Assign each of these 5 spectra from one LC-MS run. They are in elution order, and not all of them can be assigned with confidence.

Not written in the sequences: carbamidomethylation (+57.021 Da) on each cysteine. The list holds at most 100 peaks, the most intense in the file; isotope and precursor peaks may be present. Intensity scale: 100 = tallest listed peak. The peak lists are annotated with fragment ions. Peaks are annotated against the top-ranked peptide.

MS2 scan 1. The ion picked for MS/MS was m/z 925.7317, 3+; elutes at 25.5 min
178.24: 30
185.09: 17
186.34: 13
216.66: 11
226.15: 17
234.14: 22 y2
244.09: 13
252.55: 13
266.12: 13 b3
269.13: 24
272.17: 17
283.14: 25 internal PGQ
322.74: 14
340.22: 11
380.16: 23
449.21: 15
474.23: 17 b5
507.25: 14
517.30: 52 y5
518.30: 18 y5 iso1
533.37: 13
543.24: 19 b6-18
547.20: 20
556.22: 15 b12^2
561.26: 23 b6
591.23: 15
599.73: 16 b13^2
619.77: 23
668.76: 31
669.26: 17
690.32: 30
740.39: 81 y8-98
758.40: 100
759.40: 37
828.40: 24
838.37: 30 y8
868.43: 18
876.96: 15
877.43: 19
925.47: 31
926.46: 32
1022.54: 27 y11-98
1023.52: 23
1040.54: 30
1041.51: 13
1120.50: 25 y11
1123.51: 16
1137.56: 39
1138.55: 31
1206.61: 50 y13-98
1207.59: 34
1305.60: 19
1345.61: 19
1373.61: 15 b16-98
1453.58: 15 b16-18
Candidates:
- GAHAHSGPTS(ph)AGSSSVPSPGQPGS(ph)PSVSK, 25%
- GAHAHSGPT(ph)SAGSSSVPSPGQPGS(ph)PSVSK, 15%
- GAHAHSGPTSAGS(ph)SSVPSPGQPGS(ph)PSVSK, 10%
- GAHAHS(ph)GPTSAGSSSVPSPGQPGS(ph)PSVSK, 10%
- anything else, 40%
The site of the modification is ambiguous.

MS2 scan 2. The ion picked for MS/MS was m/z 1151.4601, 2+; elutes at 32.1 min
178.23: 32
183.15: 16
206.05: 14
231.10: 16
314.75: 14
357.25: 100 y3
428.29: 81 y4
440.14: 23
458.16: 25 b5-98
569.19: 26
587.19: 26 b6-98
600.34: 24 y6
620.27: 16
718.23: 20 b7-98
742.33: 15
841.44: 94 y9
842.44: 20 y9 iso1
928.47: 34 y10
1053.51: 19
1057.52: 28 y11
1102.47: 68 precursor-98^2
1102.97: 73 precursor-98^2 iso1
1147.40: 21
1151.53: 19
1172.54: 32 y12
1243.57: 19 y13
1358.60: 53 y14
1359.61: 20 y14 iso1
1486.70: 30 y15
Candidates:
- SGS(ph)EDEMKDADESPGSGDAPLK, 65%
- S(ph)GSEDEMKDADESPGSGDAPLK, 35%
The site of the modification is ambiguous.
Taxon: Mus musculus

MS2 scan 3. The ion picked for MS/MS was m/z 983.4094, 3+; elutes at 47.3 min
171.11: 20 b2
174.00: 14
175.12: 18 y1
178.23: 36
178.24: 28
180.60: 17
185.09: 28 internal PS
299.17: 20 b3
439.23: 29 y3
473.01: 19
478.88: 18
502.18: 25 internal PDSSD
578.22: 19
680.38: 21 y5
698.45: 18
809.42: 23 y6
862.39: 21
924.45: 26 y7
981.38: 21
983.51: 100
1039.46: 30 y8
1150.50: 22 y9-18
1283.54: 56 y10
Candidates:
- VAQTPDSSDGGLS(ph)PSGEDEDDEQLTYR, 45%
- VAQT(ph)PDSSDGGLSPSGEDEDDEQLTYR, 20%
- VAQTPDS(ph)SDGGLSPSGEDEDDEQLTYR, 10%
- VAQTPDSS(ph)DGGLSPSGEDEDDEQLTYR, 10%
- anything else, 15%
The site of the modification is ambiguous.

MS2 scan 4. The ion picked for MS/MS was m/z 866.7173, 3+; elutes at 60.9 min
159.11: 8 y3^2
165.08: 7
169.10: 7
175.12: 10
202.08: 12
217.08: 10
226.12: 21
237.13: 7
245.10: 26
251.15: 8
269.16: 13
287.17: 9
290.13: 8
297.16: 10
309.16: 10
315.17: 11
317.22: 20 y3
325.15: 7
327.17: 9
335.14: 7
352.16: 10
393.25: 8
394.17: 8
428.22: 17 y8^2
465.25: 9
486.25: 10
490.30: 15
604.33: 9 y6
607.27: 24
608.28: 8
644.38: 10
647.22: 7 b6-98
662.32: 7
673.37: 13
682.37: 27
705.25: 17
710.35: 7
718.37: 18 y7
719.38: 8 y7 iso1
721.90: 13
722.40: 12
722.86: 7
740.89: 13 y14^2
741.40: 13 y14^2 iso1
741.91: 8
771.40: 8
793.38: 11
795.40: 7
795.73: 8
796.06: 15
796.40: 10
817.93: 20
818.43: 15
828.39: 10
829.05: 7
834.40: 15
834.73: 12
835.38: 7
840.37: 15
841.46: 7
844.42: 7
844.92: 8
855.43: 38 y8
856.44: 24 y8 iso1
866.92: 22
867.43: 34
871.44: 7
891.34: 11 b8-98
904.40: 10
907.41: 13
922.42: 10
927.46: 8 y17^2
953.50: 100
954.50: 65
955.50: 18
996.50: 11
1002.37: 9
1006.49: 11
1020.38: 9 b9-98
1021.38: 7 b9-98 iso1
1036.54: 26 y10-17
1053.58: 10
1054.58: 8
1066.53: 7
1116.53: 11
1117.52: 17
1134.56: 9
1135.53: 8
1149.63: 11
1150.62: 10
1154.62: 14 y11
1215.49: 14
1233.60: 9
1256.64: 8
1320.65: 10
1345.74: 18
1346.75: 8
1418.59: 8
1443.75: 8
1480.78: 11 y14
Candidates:
- S(ph)SSS(ph)VHLMEPQTTVVHNATDGIK, 20%
- S(ph)S(ph)SSVHLMEPQTTVVHNATDGIK, 20%
- S(ph)SS(ph)SVHLMEPQTTVVHNATDGIK, 20%
- SS(ph)SS(ph)VHLMEPQTTVVHNATDGIK, 10%
- anything else, 30%
The site of the modification is ambiguous.

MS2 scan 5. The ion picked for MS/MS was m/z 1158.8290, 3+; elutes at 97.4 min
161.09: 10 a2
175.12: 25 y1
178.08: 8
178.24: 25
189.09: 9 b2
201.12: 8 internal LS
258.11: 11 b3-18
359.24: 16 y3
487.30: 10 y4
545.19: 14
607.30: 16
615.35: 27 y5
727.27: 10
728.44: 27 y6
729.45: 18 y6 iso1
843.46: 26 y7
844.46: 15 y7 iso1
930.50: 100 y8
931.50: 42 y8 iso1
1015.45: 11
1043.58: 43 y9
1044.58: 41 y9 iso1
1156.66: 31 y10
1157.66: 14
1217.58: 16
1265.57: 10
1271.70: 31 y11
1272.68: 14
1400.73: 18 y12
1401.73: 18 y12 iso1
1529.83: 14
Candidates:
- TSSGSDTDIYS(ph)FHS(ph)ATEQEDLLSDIQQAIR, 10%
- TSSGS(ph)DTDIYSFHS(ph)ATEQEDLLSDIQQAIR, 5%
- TSSGS(ph)DTDIYS(ph)FHSATEQEDLLSDIQQAIR, 5%
- TSS(ph)GSDTDIYSFHS(ph)ATEQEDLLSDIQQAIR, 5%
- anything else, 75%
The site of the modification is ambiguous.

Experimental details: Taxonomy: Mus musculus. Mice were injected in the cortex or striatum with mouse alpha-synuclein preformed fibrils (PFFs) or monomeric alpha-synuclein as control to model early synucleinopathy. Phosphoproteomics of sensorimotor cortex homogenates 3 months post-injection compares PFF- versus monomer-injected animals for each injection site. Sample details: strain: C57; material: sensorimotor cortex homogenate; treatment: alpha-synuclein preformed fibrils; time: 3 months post-injection; extract: phosphopeptide enrichment (PolyMAC). Digestion protease: trypsin. Fragmentation was carried out by HCD, with Orbitrap Fusion Lumos as the instrument.